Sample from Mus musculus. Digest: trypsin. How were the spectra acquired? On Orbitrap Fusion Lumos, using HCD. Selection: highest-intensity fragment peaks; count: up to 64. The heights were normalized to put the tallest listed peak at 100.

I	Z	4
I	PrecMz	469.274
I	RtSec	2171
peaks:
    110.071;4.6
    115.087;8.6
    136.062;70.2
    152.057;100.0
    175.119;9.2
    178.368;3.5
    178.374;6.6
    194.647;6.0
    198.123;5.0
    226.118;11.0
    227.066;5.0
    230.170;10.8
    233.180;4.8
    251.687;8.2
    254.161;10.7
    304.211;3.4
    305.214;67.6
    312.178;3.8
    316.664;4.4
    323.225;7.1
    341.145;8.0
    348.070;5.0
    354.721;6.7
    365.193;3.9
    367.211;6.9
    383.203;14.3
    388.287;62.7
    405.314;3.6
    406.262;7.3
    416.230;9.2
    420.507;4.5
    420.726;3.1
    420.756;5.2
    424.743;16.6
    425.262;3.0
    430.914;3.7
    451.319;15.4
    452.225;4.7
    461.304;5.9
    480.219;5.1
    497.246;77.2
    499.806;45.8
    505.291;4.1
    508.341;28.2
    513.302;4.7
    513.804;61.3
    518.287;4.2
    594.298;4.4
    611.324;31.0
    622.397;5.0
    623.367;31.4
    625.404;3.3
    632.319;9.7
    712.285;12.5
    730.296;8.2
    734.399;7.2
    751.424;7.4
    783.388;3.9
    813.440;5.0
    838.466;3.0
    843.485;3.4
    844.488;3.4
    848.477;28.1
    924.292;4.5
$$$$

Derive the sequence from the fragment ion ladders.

A precursor at m/z 469.274 with charge 4+ means a neutral mass of 1873.067 Da.

y ladder, read from the C-terminal end, beginning with water plus a proton (19.018):
y1 451.319: +432.301 = K(+304.21)
y2 508.341: +57.022 = G
y3 623.367: +115.026 = D
y4 751.424: +128.057 = Q
y5 848.477: +97.053 = P
The last y ion falls 1025.60 short of MH+, which corresponds to residues not identified by this step

Take a proton (1.007) as the start and read the b series from the N-terminus:
b2 254.161: +253.154 = a gap that could be P + R
b3 383.203: +129.042 = E
b4 497.246: +114.043 = N
b5 594.298: +97.052 = P

Joining the ladders at b 594.298 and y 848.477: 432.31 = K(+304.21)

The steps fix (253.154 Da)ENPK[+304.2071]PQDGK[+304.2071], where a mass stands for residues that they leave open.

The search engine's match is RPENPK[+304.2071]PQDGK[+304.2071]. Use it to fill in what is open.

253.154 = RP (calculated 253.154)
Peptide mass: 1873.067 Da (calculated).

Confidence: firm, 99%
Interpreted peaks:
| m/z | ion |
|---|---|
| 451.319 | y1 |
| 508.341 | y2 |
| 623.367 | y3 |
| 751.424 | y4 |
| 848.477 | y5 |
| 424.743 | y5++ |
| 254.161 | b2 |
| 383.203 | b3 |
| 497.246 | b4 |
| 594.298 | b5 |
| 513.804 | b6++ |
| 734.399 | y4-NH3 |
| 367.211 | y4-H2O++ |
| 416.230 | y5-NH3++ |
| 365.193 | b3-H2O |
| 480.219 | b4-NH3 |
| 505.291 | b6-NH3++ |
| 341.145 | internal PEN |
| 305.214 | intact tag |